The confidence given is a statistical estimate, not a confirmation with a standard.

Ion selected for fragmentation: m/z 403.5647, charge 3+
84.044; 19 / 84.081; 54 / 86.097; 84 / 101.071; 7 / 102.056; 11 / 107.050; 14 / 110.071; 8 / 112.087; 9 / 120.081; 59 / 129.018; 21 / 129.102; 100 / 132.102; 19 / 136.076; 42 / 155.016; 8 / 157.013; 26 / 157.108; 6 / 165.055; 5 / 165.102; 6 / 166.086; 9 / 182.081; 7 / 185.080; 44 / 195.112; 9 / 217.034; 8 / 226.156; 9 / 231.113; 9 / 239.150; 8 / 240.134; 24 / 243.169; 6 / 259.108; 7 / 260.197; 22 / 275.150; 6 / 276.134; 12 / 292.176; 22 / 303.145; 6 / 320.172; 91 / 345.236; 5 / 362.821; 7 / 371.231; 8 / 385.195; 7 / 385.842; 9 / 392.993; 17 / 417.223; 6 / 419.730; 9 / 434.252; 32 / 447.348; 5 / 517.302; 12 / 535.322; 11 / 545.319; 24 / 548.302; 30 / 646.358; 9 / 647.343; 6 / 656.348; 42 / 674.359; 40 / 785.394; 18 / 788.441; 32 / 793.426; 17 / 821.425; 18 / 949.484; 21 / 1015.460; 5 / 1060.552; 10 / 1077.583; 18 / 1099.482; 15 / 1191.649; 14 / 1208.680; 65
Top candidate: RYPKEFQKL
Match confidence: high, 99%
Modifications: none; Formula: C57H89N15O14; Error: +0.8 ppm; From protein: Iduronate 2-sulfatase (IDS, P22304); Protein positions: 233-241; Order not shown by the fragments: R1-Y2
Peak identities:
m/z 132.102: y1
m/z 260.197: y2
m/z 535.322: y4
m/z 320.172: b2
m/z 417.223: b3
m/z 545.319: b4
m/z 674.359: b5
m/z 821.425: b6
m/z 949.484: b7
m/z 1077.583: b8
m/z 243.169: y2-NH3
m/z 371.231: y3-NH3
m/z 646.358: y5-H2O
m/z 647.343: y5-NH3
m/z 303.145: b2-NH3
m/z 656.348: b5-H2O
m/z 1060.552: b8-NH3
m/z 292.176: a2
m/z 1208.680: precursor
m/z 226.156: int PK
m/z 276.134: int FQ
m/z 84.044: immonium E-H2O
m/z 84.081: immonium K-NH3
m/z 86.097: immonium L/I
m/z 101.071: immonium Q
m/z 102.056: immonium E
m/z 112.087: immonium R-NH3
m/z 120.081: immonium F
m/z 136.076: immonium Y

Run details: The sample derives from Homo sapiens. These are peptides measured without any protease digest. Instrument: orbitrap.